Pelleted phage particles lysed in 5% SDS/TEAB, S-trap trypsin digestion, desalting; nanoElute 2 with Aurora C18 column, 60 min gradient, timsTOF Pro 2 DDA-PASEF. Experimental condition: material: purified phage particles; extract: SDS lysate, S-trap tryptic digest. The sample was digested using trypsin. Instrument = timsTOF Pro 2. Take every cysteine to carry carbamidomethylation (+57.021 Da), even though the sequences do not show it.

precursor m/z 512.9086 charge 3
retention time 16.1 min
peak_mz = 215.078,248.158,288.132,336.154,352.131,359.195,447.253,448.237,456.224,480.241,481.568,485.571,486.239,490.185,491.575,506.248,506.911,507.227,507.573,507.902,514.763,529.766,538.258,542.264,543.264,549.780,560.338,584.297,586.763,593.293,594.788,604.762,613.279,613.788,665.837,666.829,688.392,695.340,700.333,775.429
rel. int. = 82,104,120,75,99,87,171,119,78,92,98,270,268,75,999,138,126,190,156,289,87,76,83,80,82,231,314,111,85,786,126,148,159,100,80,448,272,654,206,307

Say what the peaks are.
248.158 = y2, 288.132 = b3-CH4SO, 352.131 = b3, 359.195 = y3-NH3, 447.253 = y4, 448.237 = y8-NH3^2, 491.575 = p-CH4SO^3, 506.911 = p-H2O^3, 507.227 = p-NH3^3, 549.780 = y10^2, 560.338 = y5, 584.297 = y11-H2O^2, 593.293 = y11^2, 666.829 = y12^2, 688.392 = y6, 695.340 = y13^2, 775.429 = y7

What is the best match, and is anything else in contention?
M[Oxidation]GFSADHSQIAQTK 99%